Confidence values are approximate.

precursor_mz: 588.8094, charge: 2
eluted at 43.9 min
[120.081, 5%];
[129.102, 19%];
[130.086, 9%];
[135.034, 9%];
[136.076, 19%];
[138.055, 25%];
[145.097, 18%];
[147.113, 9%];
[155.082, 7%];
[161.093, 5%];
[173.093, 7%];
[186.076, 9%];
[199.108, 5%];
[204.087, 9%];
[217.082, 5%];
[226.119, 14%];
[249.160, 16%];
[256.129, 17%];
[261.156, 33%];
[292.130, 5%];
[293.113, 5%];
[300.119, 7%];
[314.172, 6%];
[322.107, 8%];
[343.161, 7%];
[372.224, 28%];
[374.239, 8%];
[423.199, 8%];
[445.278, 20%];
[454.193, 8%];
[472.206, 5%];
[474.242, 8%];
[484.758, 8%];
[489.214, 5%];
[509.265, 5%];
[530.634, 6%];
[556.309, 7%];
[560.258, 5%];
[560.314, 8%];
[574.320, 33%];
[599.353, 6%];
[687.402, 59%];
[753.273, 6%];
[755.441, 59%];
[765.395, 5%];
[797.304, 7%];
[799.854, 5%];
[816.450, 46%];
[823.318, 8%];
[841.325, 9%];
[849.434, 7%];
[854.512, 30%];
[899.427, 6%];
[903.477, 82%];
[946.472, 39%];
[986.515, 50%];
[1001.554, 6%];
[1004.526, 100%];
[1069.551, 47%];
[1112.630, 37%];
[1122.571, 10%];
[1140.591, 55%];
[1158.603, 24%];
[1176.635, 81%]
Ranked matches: {"ATTSELEAINK": 0.99}
Modified residues: none
Precursor mass error: +0.7 ppm
Explained intensity: 45%
Bonds covered: 9 of 10
From protein: Structural maintenance of chromosomes protein 3 (SMC3, Q9UQE7)
Position in protein: 861-871
Protein's organism: Homo sapiens
Order not shown by the fragments: A1-T2
Peak annotations: y9 (1004.526), y8 (903.477), y6 (687.402), y9-H2O (986.515), y7 (816.450), y5 (574.320), y2 (261.156), y4 (445.278), y1-H2O (129.102), a2 (145.097), b3-H2O (256.129), y1-NH3 (130.086), y1 (147.113), y3 (374.239), y5-H2O (556.309), b2 (173.093), b4-H2O (343.161), b2-H2O (155.082), internal LEA (314.172), internal SE (217.082), b5-H2O (472.206)
Apparently also in the isolation window: SSM[Oxidation]VGVNLPQK (2+, m/z 588.31): b3 (322.107), y3 (372.224), y5 (599.353), y7 (755.441), y8 (854.512)

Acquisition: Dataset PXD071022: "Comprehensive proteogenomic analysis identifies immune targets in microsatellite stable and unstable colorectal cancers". This sample is of Homo sapiens origin. Experimental condition: material: primary tumor tissue (colon); clinical group: colorectal adenocarcinoma; extract: HLA class I peptides (W6/32 immunoprecipitation). Prep note: protease digestion skipped. Measured on Orbitrap Ascend.